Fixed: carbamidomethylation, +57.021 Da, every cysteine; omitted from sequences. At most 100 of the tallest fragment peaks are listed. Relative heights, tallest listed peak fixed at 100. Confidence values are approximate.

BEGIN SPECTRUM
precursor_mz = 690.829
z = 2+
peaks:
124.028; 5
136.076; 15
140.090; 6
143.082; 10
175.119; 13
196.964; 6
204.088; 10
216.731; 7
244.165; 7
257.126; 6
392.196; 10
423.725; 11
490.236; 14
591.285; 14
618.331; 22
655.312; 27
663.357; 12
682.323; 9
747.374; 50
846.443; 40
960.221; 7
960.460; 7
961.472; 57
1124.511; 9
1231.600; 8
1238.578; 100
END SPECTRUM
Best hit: AAGGYDVEKNNSR
P(correct): 0.99
Mods: none | Chemical formula: C56H89N19O22 | Calculated monoisotopic mass: 1379.6430 Da | Matched intensity: 81% | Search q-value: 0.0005 | Termini: one end was not made by the enzyme | Order not fixed by the main ion series: N10-S12
Peaks accounted for: Imm-Y at 136.076, b2 at 143.082, y1 at 175.119, b4 at 257.126, y7 2+ at 423.725, y4 at 490.236, y10 2+ at 591.285, y5 at 618.331, y12 2+ at 655.312, parent-NH3 2+ at 682.323, y6 at 747.374, y7 at 846.443, y8 at 961.472, y11 at 1238.578

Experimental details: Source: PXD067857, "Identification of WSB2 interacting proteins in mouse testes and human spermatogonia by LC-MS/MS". Organisms in this study: Homo sapiens and Mus musculus. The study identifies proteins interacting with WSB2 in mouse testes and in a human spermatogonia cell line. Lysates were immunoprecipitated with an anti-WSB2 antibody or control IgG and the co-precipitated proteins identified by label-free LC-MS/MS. Cleaved with trypsin. MS/MS acquired on Orbitrap Fusion Lumos. Fragment m/z values are singly charged equivalents where a charge could be assigned, and as recorded otherwise.